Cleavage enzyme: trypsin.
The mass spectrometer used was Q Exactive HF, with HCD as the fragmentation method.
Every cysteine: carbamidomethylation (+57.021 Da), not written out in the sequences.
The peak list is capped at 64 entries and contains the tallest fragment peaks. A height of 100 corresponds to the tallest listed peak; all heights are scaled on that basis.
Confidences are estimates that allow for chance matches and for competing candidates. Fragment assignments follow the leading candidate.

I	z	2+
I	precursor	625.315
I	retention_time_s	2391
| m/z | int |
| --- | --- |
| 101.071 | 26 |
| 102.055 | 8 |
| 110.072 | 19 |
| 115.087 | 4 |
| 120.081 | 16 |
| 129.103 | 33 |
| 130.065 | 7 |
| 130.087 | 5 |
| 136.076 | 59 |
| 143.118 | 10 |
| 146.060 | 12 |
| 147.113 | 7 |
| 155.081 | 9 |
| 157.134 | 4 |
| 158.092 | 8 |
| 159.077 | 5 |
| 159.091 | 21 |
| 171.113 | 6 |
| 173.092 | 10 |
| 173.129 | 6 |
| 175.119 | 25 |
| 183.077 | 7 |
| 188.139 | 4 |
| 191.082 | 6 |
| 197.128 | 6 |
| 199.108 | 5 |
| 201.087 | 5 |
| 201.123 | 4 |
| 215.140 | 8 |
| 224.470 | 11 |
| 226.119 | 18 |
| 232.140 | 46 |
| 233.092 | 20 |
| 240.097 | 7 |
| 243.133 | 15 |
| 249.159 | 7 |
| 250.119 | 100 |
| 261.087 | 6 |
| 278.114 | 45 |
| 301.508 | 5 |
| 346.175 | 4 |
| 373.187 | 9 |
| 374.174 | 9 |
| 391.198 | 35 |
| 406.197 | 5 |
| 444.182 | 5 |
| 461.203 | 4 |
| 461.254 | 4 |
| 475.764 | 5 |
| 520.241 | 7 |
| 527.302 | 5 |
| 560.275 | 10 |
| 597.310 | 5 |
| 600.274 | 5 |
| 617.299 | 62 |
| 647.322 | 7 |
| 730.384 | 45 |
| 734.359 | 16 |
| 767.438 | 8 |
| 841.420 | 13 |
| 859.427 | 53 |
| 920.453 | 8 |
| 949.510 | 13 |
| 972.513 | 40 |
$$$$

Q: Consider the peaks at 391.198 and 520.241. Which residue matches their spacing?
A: It works out to 129.043, which fits glutamate (E) (residue mass 129.043).

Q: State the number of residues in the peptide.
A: Residues: 11.

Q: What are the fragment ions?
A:
* 175.119 = y1 +R
* 232.140 = y2 +G
* 560.275 = y5 +VND
* 617.299 = y6 +G
* 730.384 = y7 +I
* 859.427 = y8 +E
* 972.513 = y9 +L
* 278.114 = b2 +NY
* 391.198 = b3 +L
* 520.241 = b4 +E
* 158.092 = y1-17
* 444.182 = y4-17
* 600.274 = y6-17
* 841.420 = y8-18
* 261.087 = b2-17
* 373.187 = b3-18
* 374.174 = b3-17
* 250.119 = a2
* 143.118 = internal IG-28
* 171.113 = internal IG
* 215.140 = internal LE-28
* 243.133 = internal LE
* 406.197 = internal YLE
* 102.055 = immonium E
* 136.076 = immonium Y

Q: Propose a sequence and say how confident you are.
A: NYLEIGVNDGR
Confidence in the match: 0.99

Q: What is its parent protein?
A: Class I SAM-dependent methyltransferase (OGH68_11760, A0ABY6I8K3), residues 18 to 28.

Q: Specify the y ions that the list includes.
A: y1, y2, y5, y6, y7, y8 and y9.

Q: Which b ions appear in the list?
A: b2, b3 and b4.

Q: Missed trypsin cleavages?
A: No missed sites.